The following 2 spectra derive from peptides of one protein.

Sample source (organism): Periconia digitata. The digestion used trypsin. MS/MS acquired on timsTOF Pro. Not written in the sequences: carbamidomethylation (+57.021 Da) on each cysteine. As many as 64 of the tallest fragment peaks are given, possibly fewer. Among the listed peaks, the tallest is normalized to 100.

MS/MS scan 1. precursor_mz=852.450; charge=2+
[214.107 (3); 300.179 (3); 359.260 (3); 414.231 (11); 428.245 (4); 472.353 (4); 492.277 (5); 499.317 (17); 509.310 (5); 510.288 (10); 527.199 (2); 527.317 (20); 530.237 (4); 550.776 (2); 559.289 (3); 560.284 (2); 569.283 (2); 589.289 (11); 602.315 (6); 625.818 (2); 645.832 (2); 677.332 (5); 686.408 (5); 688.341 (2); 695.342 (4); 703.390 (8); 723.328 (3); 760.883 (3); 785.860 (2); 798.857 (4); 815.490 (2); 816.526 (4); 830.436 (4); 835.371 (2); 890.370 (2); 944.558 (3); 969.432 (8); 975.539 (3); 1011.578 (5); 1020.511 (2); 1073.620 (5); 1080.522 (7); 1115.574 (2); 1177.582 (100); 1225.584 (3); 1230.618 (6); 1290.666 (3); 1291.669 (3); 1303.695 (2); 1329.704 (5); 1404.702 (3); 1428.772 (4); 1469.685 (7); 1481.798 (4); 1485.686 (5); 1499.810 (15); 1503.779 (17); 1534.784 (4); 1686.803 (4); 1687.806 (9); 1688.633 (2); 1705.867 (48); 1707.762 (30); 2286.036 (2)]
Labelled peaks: 602.315 = y5, 830.436 = y7, 1080.522 = y9, 1177.582 = y10, 589.289 = y10^2, 1290.666 = y11, 645.832 = y11^2, 1404.702 = y12, 1503.779 = y13, 414.231 = b4, 527.317 = b5, 509.310 = b5-18, 510.288 = b5-17, 499.317 = a5, 1291.669 = y11 13C
Assignment: SIVNIPSYVEEAQVR, 99%

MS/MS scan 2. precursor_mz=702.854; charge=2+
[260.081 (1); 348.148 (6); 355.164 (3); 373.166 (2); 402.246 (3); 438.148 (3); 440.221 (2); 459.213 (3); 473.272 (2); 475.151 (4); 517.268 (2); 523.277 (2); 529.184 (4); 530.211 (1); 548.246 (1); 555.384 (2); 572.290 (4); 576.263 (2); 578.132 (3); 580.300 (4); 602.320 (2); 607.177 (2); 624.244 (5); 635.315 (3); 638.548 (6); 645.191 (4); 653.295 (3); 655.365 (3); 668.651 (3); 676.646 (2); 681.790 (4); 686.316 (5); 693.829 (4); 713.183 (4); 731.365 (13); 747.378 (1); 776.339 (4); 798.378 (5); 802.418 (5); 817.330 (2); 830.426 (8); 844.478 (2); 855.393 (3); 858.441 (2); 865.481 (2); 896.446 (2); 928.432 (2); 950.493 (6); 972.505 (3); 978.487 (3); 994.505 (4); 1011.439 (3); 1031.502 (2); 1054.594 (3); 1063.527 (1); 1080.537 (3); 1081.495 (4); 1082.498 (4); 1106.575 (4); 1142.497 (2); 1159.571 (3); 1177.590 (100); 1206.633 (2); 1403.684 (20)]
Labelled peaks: 402.246 = y3, 602.320 = y5, 731.365 = y6, 830.426 = y7, 1080.537 = y9, 1177.590 = y10, 1159.571 = y10-18, 580.300 = y10-18^2, 576.263 = internal PSYVE
Assignment: NIPSYVEEAQVR, 99%

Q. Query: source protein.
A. Splicing factor U2AF subunit (PDIGIT_LOCUS5156, A0A9W4XTD2).

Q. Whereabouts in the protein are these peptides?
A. SIVNIPSYVEEAQVR (389-403), NIPSYVEEAQVR (392-403).

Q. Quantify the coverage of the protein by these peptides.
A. The peptides include 15 of the 593 residues of the protein (3%).